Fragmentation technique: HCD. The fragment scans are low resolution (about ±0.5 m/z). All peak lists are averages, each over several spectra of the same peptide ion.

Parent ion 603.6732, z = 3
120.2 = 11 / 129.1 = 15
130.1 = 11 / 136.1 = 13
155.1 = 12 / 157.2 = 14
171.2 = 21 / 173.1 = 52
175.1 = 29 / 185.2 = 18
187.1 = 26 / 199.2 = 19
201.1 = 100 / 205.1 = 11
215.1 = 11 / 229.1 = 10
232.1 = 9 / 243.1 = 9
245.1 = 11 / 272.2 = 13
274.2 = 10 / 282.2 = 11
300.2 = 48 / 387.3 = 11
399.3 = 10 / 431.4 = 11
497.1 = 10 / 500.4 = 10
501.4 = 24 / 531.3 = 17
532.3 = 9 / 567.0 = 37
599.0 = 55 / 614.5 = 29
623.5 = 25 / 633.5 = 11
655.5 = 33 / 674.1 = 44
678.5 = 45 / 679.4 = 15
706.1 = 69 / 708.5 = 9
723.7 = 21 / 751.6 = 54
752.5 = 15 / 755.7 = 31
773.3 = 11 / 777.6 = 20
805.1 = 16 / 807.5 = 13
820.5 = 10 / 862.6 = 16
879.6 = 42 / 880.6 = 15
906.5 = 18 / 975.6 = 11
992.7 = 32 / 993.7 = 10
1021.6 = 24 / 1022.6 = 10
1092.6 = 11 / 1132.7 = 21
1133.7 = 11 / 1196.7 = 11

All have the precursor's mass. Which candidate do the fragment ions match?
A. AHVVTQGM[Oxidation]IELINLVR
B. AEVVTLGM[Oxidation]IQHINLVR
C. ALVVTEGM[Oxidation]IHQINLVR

It's B: AEVVTLGM[Oxidation]IQHINLVR.

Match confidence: confident
Matched peaks: 157.2 y1-H2O, 173.1 a2, 175.1 y1, 201.1 b2, 272.2 a3, 274.2 y2, 282.2 b3-H2O, 300.2 b3, 387.3 y3, 399.3 b4, 497.1 y8 2+, 500.4 b5, 501.4 y4, 599.0 y10 2+, 614.5 y5, 655.5 y11 2+, 706.1 y12 2+, 751.6 y6, 752.5 y6 iso1, 755.7 y13 2+, 805.1 y14 2+, 862.6 y7-NH3, 879.6 y7, 880.6 y7 iso1, 992.7 y8, 993.7 y8 iso1, 1196.7 y10